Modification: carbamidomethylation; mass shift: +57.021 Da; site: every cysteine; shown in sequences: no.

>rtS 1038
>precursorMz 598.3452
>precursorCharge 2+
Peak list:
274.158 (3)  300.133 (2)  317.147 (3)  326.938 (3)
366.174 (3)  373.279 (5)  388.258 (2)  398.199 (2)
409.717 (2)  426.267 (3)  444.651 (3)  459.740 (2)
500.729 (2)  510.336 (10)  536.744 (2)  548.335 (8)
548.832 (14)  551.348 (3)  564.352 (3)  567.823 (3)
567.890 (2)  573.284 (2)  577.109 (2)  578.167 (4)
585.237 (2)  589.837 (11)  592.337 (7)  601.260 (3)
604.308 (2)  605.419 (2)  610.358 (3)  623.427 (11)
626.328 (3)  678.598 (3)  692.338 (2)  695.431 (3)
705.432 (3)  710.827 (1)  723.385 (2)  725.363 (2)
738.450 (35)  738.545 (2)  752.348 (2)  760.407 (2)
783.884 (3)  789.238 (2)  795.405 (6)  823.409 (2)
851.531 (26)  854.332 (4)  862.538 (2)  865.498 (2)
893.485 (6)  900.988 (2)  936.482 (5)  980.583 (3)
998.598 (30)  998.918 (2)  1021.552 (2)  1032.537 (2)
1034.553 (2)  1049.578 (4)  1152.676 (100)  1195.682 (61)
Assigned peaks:
ion	m/z
parent	1195.68
y6	738.45
y8	998.60
y7	851.53
y5	623.43
parent-NH3++	589.84
y4	510.34
y9++	548.34
y3	373.28
b8	936.48
b9	1049.58
y8-H2O	980.58
y7++	426.27
int. DLH	366.17
b7	823.41
b8-H2O++	459.74
Suggested sequence: (carb)-GPFIDLHLLK (80%) / other (20%)

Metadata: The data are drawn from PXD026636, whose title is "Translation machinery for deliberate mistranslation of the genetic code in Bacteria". Sample from Escherichia coli. Recorded for this sample: material: affinity-purified GFP-mCherry reporter protein; extract: trypsin and chymotrypsin digest. The proteins were cleaved with trypsin. Spectra from timsTOF Pro.